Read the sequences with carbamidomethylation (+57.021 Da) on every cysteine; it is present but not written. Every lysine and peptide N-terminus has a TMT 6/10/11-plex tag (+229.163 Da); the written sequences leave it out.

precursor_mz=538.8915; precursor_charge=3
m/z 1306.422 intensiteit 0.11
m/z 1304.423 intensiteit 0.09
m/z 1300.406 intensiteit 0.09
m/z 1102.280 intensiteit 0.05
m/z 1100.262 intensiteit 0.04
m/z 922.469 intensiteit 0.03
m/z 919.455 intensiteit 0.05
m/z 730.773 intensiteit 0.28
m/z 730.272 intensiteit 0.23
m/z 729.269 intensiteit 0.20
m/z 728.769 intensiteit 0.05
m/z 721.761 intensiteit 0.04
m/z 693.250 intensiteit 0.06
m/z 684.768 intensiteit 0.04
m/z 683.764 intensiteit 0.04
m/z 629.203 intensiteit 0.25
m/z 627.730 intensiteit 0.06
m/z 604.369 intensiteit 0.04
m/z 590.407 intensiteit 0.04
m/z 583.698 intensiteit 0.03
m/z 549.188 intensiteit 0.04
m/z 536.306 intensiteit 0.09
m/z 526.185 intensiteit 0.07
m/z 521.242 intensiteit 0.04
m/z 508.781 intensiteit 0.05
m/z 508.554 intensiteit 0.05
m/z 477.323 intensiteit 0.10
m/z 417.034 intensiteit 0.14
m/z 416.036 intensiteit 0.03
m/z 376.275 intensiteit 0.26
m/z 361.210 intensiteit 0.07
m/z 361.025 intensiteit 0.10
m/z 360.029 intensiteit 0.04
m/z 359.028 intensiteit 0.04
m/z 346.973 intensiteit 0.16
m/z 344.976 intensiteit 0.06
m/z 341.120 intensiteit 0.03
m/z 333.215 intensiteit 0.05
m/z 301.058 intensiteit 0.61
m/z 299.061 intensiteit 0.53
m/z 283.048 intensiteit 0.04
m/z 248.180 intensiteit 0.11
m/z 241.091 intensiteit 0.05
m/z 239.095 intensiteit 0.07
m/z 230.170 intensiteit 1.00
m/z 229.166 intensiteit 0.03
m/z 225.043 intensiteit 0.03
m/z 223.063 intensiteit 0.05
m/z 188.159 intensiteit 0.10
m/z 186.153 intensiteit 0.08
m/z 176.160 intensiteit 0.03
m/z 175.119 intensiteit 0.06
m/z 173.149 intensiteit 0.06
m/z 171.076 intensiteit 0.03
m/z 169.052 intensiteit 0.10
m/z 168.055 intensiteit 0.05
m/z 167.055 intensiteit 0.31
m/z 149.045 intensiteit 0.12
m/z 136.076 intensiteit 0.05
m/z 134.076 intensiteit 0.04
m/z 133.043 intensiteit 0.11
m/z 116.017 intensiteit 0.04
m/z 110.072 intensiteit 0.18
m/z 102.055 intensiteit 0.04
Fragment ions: 133.04 -> Imm-C(cam) | 230.17 -> whole tag | 333.22 -> a1 | 361.21 -> b1 | 376.28 -> y1 | 521.24 -> b2 | 536.31 -> y2 | 627.73 -> y7++
Matches:
* MCSCCECK + a sodium ion in place of a proton (+21.982 Da) (site open), probability 0.40

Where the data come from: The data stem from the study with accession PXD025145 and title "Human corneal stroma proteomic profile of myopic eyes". Species of origin: Homo sapiens. Lenticule stroma pooled, SDT lysis, FASP trypsin digestion, TMT labelling (6 channels), high-pH reversed-phase fractionation; nano-LC C18, Q Exactive positive mode, data-dependent top-10 HCD. Recorded for this sample: run type: fraction series; material: corneal stroma tissue (surgical lenticule); clinical group: myopia; tmt channels: low myopia (3 pools) and high myopia (3 pools); fraction: fraction 8. Peptides were produced with trypsin as the protease. The mass spectrometer used was Q Exactive, with HCD as the fragmentation method.